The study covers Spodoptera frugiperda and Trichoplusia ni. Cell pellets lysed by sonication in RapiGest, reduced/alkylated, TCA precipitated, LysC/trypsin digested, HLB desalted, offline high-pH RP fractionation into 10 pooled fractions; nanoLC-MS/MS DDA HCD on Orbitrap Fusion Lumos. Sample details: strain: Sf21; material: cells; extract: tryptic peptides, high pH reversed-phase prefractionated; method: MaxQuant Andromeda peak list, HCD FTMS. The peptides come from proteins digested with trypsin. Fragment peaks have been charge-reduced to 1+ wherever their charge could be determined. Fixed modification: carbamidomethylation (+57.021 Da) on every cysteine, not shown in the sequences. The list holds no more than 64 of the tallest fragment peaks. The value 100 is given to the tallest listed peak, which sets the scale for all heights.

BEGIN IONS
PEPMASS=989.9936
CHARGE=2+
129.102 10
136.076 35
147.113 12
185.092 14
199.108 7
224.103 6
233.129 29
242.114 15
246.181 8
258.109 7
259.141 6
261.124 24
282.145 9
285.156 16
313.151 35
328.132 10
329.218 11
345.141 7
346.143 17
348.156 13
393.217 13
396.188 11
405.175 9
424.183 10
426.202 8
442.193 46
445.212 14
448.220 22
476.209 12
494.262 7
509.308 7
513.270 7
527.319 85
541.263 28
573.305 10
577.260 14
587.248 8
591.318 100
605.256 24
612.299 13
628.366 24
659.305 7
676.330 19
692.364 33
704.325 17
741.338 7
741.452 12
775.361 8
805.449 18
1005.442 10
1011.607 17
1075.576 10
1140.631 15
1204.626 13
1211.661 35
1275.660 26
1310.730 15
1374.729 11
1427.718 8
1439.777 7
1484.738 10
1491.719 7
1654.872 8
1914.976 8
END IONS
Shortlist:
1. YPSGAEVAEGNVLTPTM[Oxidation]VK - confident, 99%
Chemical formula: C86H139N21O30S | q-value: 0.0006 | Stretches of unproven order: Y1-P2, G10-V12
Marked peaks: 591.318 y5+ | 527.319 y5-CH4SO+ | 442.193 int(PSGAE) | 136.076 imm Y | 1211.661 y12-CH4SO+ | 313.151 int(PSGA) | 692.364 y6+ | 233.129 a2+ | 541.263 int(PSGAEV) | 1275.660 y12+ | 628.366 y6-CH4SO+ | 261.124 b2+ | 605.256 b6+ | 448.220 a5+ | 676.330 a7+ | 805.449 y7+ | 346.143 int(PTM[Oxidation]) | 704.325 b7+ | 1140.631 y11-CH4SO+ | 1310.730 y13-CH4SO+ | 242.114 int(PSG) | 577.260 a6+ | 445.212 int(PTM[Oxidation]V) | 185.092 int(PS) | 1204.626 y11+ | 348.156 b3+ | 393.217 y3+ | 741.452 y7-CH4SO+ | 147.113 y1+ | 476.209 b5+ | 1374.729 y13+ | 329.218 y3-CH4SO+ | 328.132 int(PTM[Oxidation]-H2O) | 573.305 y5-H2O+ | 1075.576 y10+ | 129.102 y1-H2O+ | 405.175 b4+ | 1654.872 y17-CH4SO+ | 246.181 y2+ | 587.248 b6-H2O+ | 775.361 b8+ | 494.262 y4+ | 258.109 int(GAE) | 1439.777 y14-CH4SO+ | 199.108 int(TP) | 345.141 int(SGAE) | 224.103 int(PSG-H2O)